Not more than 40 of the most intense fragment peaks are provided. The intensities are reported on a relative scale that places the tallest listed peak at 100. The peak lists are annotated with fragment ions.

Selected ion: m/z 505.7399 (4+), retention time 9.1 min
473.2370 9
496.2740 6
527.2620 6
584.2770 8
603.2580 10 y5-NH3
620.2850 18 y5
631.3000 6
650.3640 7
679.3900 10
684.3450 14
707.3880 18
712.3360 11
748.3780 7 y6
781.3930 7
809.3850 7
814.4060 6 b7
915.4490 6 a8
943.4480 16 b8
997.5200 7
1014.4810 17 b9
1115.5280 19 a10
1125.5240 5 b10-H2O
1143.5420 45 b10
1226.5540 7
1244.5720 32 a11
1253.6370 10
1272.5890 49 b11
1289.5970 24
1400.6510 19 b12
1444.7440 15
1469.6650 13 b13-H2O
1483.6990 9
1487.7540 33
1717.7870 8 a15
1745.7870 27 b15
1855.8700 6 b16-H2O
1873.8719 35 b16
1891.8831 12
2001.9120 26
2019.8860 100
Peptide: SVREARDEAEEKSEEKQ (confidence 0.99)
Modified residues: none; Chemical formula: C80H134N26O35; Calculated mass: 2018.9505 Da; Error: -9.9 ppm; Bond coverage: 8 of 16; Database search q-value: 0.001; Neutral mass: 2018.930 Da; Order not shown by the fragments: S1-D7, S13-E15

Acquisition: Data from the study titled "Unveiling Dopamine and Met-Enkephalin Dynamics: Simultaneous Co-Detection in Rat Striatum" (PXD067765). The sample derives from Rattus norvegicus. Sample conditions: material: striatal slice releasate; extract: C18 microbead capture. No protease digestion was performed before the peptides were measured. Instrument | timsTOF Pro 2.